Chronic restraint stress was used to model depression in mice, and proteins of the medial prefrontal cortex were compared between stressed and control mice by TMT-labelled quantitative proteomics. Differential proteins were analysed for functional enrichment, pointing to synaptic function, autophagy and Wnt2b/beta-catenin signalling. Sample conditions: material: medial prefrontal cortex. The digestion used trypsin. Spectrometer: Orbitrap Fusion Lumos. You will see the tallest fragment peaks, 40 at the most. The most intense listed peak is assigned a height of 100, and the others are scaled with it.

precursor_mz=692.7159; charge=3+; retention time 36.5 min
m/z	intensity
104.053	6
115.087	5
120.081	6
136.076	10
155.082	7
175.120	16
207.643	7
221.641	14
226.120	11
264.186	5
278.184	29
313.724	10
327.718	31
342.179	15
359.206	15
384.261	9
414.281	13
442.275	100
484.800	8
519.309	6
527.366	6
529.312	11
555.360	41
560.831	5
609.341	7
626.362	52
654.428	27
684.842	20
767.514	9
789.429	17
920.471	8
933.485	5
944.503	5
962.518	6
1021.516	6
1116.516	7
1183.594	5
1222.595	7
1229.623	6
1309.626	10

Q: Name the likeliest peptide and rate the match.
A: [TMTpro]-HIVLSGGSTMYPGLPSR, near certain, 99%

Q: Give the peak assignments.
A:
- imm M, 104.053
- imm Y, 136.076
- internal PG, 155.082
- y1+, 175.120
- b1++, 221.641
- b2++, 278.184
- b3++, 327.718
- y3-NH3+, 342.179
- y3+, 359.206
- b4++, 384.261
- a1+, 414.281
- b1+, 442.275
- b7++, 484.800
- b8-H2O++, 519.309
- a2+, 527.366
- y5+, 529.312
- b2+, 555.360
- y6-NH3+, 609.341
- y6+, 626.362
- b3+, 654.428
- b4+, 767.514
- y7+, 789.429
- y8+, 920.471
- y9+, 1021.516
- y12+, 1222.595
- y13+, 1309.626

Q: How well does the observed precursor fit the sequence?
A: The calculated value is m/z 692.7126, and the resulting error is +4.8 ppm.

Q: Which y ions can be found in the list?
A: y1, y3, y5, y6, y7, y8, y9, y12 and y13.